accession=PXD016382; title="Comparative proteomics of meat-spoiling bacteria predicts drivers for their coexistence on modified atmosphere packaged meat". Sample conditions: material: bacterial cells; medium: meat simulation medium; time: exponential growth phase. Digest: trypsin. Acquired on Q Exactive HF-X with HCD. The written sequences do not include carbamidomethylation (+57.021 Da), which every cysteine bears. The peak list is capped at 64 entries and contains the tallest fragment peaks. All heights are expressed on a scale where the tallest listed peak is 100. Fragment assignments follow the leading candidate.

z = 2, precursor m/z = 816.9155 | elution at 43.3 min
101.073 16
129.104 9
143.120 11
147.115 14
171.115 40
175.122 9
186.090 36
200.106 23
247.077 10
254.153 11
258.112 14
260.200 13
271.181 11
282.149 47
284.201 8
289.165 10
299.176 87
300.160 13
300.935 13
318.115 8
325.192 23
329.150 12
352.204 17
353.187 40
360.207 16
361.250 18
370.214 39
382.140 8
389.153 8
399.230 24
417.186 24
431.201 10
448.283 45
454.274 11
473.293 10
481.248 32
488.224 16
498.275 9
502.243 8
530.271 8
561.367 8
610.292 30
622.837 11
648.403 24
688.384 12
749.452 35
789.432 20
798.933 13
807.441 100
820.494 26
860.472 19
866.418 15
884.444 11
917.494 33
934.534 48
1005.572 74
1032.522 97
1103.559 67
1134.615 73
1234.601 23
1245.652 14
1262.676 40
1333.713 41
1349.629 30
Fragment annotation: y1 (175.12); y2 (289.17); y3 (360.21); y4 (473.29); y6 (688.38); y7 (789.43); y8 (860.47); y9 (917.49); y10 (1032.52); y11 (1103.56); y12 (1234.60); y13 (1349.63); b2 (171.12); b3 (284.20); b4 (399.23); b5 (530.27); a2 (143.12); int(LAN) (299.18); int(AID) (300.16); int(DMA) (318.12); int(AIDM) (431.20); immonium Q (101.07)
Plausible peptides:
1. VAIDMAN[+0.9840]GATSQLANR	near certain
Mods: deamidation on N7
Error: +13.9 ppm
Explained intensity: 35%
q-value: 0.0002
From protein: Phosphoglucosamine mutase (glmM, A0A1D2JTH2)
Protein positions: 178-193
Organism: Brochothrix thermosphacta
Precursor neutral mass: 1631.816 Da
Order not shown by the fragments: V1-A2, S11-Q12